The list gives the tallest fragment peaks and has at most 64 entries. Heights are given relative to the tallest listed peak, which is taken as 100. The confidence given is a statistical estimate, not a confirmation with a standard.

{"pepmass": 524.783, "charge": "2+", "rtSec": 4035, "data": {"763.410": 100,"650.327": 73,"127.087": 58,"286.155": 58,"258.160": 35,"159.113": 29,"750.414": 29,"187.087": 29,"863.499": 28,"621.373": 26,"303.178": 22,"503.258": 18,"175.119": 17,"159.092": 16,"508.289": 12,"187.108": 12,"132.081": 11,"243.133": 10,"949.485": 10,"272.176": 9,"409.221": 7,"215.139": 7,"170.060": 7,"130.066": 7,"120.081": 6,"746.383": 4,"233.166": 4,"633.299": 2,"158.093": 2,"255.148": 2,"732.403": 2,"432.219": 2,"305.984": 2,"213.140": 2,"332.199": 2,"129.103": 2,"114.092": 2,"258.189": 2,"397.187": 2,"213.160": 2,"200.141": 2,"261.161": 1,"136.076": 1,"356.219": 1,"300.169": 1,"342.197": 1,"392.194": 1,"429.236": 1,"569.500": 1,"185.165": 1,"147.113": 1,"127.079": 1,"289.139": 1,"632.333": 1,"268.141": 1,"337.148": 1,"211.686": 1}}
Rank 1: VWIFAEQR
Estimated probability: 99%
Not ruled out: nothing close
Formula: C50H73N13O12
Theoretical neutral mass: 1047.5502 Da
Backbone bonds with an ion: 7 of 7
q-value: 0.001
Protein: Alpha-subunit of electron transfer flavoprotein (etfA1, Q188I8)
Organism: Clostridioides difficile
Measured neutral mass: 1047.551 Da
Residues whose order the peaks leave open: none
Peak identities:
120.08 F immonium
158.09 y1-NH3+
159.09 W immonium
175.12 y1+
233.17 internal IF-CO
258.16 a2+
261.16 internal IF
268.14 b2-H2O+
272.18 internal WI-CO
286.16 b2+
300.17 internal WI
303.18 y2+
332.20 internal IFA
432.22 y3+
503.26 y4+
633.30 y5-NH3+
650.33 y5+
746.38 b6+
763.41 y6+
949.49 y7+

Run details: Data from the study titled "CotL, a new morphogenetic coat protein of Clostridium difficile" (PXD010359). Sample species: Clostridioides difficile 630. Recorded for this sample: strain: 630; material: spores; extract: total spore proteins, urea 8 M. The proteins were cleaved with trypsin. MS2 spectra: HCD, acquired on Q Exactive HF.